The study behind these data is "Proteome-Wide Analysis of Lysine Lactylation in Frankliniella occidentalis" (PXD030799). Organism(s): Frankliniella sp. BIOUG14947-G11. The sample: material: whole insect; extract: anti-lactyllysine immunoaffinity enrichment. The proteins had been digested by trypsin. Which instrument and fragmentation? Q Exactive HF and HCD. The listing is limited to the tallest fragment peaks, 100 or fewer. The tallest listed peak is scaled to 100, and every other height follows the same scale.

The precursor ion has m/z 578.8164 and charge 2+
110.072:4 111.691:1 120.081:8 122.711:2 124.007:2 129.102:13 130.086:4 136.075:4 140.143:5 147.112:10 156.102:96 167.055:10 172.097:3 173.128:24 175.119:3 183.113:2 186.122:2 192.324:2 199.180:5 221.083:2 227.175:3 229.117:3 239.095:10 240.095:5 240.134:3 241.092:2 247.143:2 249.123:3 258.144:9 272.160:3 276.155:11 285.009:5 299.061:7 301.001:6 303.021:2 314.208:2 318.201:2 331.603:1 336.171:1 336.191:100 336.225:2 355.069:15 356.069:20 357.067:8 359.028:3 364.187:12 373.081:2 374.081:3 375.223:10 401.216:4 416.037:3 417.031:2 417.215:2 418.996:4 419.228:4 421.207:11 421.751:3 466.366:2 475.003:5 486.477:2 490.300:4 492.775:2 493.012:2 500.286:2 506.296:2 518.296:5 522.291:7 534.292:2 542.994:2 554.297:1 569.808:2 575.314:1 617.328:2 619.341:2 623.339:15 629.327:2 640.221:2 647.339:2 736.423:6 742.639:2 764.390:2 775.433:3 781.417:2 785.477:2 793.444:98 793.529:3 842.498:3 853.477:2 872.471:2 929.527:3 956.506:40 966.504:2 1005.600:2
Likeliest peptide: K(lac)YGLTFVEK [probable]
Share of listed intensity explained: 56%; Bonds covered: 8 of 8; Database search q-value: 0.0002; Precursor neutral mass: 1155.618 Da; Stretches of unproven order: none
Annotated peaks: 120.081 immonium F, 129.102 y1-H2O, 130.086 y1-NH3, 136.075 immonium Y, 147.112 y1, 173.128 a1, 229.117 int. VE, 247.143 int. FV, 249.123 int. TF, 258.144 y2-H2O, 272.160 int. GLT, 276.155 y2, 336.191 a2, 364.187 b2, 375.223 y3, 419.228 int. GLTF, 421.207 b3, 506.296 a4, 522.291 y4, 534.292 b4, 569.808 precursor-H2O++, 617.328 b5-H2O, 623.339 y5, 736.423 y6, 764.390 b6-H2O, 775.433 y7-H2O, 793.444 y7, 956.506 y8